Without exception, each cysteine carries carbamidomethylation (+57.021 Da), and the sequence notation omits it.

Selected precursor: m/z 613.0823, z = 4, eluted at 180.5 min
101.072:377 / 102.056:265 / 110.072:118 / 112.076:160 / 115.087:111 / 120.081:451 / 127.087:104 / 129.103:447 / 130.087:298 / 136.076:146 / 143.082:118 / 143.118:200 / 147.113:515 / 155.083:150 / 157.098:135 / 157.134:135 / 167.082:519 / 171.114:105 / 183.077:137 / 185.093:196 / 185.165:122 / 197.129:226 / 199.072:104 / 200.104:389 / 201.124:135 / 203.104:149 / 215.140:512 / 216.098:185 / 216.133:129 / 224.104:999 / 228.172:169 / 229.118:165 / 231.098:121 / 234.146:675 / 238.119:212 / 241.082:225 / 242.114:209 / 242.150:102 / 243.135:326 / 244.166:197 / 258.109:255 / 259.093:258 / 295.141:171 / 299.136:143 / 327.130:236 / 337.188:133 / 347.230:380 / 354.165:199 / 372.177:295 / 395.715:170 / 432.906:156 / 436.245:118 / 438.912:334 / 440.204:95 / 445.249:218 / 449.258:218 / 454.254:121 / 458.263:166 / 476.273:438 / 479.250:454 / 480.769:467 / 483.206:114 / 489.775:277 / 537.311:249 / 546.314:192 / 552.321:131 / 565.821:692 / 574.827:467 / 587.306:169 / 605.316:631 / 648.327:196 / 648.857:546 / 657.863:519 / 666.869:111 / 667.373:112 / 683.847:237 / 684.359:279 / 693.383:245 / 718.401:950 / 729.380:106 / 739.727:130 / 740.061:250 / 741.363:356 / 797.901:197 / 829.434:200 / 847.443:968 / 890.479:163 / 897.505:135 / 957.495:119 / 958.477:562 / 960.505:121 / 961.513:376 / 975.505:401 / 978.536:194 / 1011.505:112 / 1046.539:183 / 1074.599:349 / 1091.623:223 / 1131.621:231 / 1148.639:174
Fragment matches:
224.104	internal GPS-18
847.443	y7
718.401	y6
565.821	b12-18^2
234.146	y2
605.316	y5
958.477	y8-17
167.082	internal PS-18
657.863	b14-18^2
147.113	y1
215.140	internal EL-28
480.769	b10-18^2
574.827	b12^2
479.250	y8-18^2
129.103	y1-18
476.273	y4
975.505	y8
200.104	internal AQ
347.230	y3
101.072	a1
961.513	b10-17
1074.599	b11-17
243.135	internal EL
130.087	y1-17
372.177	internal ELE
489.775	b10^2
102.056	Imm-E
259.093	internal EE
258.109	internal QE
537.311	b11-18^2
693.383	b15-18^2
327.130	b4-17
1131.621	b12-17
241.082	internal EE-18
1091.623	b11
445.249	b9-18^2
242.114	internal GPS
143.118	internal VA-28
829.434	y7-18
354.165	internal ELE-18
185.093	internal PS
978.536	b10
546.314	b11^2
216.098	b2
1046.539	y9
1148.639	b12
395.715	b8-18^2
587.306	y5-18
458.263	y4-18
890.479	b9-17
155.083	internal GP
157.098	internal PS-28
201.124	internal TV
552.321	b6-18
216.133	y2-18
231.098	internal EE-28
454.254	b9^2
957.495	y8-18
143.082	internal AA
110.072	Imm-H
667.373	b14^2 13C
666.869	b14^2
115.087	internal AA-28
171.114	internal VA
127.087	internal GP-28
199.072	b2-17
242.150	internal GAI
Shortlist:
1) QSGAIIHTVALGPSAAQELEELSK | very strong, 99%
Matched intensity: 76%
Bond coverage: 15 of 23
From protein: Calcium-activated chloride channel regulator 1 (CLCA1, A8K7I4)
Protein positions: 427-450
Taxon: Homo sapiens
Neutral mass: 2448.300 Da
Stretches of unproven order: Q1-S2, G3-V9, P13-S14

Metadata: The sample originates from Homo sapiens. Experimental condition: material: colorectal tissue, microdissected cells (FFPE); clinical group: normal mucosa. The digest was prepared with trypsin. Acquired with HCD fragmentation.